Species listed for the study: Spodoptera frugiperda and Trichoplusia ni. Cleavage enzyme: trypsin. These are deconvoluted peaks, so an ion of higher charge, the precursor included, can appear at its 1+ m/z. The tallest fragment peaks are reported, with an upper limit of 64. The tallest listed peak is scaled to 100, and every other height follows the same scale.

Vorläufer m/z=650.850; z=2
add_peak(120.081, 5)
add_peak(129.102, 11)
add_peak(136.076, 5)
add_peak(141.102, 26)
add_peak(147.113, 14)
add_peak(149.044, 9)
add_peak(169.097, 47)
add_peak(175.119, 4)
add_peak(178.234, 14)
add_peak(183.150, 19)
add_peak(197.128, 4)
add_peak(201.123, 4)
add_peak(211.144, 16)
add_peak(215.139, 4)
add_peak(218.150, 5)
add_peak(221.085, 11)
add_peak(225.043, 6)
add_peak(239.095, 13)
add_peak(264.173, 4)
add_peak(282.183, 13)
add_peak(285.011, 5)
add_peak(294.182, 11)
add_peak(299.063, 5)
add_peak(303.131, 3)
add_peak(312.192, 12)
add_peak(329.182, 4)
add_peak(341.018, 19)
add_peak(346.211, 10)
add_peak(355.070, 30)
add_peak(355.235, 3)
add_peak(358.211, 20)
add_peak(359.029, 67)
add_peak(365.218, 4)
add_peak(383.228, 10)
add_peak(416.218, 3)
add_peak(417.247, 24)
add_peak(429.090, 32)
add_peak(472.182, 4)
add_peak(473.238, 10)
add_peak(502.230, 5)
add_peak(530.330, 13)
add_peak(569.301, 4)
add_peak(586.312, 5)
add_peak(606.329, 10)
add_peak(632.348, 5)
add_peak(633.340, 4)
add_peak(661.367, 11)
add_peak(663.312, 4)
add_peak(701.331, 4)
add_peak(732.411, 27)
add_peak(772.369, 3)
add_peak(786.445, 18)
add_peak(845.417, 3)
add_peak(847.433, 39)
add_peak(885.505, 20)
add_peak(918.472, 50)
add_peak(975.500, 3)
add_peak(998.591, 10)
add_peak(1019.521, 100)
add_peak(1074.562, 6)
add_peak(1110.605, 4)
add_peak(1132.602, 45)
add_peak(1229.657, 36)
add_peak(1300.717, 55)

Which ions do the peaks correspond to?
147.113 = y1, 218.150 = y2, 346.211 = y3, 417.247 = y4, 530.330 = y5, 661.367 = y6, 732.411 = y7, 847.433 = y8, 918.472 = y9, 1019.521 = y10, 1132.602 = y11, 1229.657 = y12, 169.097 = b2, 282.183 = b3, 383.228 = b4, 129.102 = y1-H2O, 201.123 = y2-NH3, 329.182 = y3-NH3, 606.329 = y12-H2O++, 264.173 = b3-H2O, 365.218 = b4-H2O, 141.102 = a2, 355.235 = a4, 183.150 = internal PL-CO, 197.128 = internal LT-H2O, 211.144 = internal PL, 215.139 = internal LT, 294.182 = internal PLT-H2O, 312.192 = internal PLT

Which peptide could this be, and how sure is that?
  APLTADAMLAQAK (prob. 99%)

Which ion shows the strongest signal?
m/z 1019.521: y10, the last 10 residues (TADAMLAQAK), charge 1+.

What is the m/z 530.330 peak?
Peak at m/z 530.330, assigned y5: the last 5 residues (LAQAK), charge 1+.

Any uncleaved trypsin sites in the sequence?
No missed sites.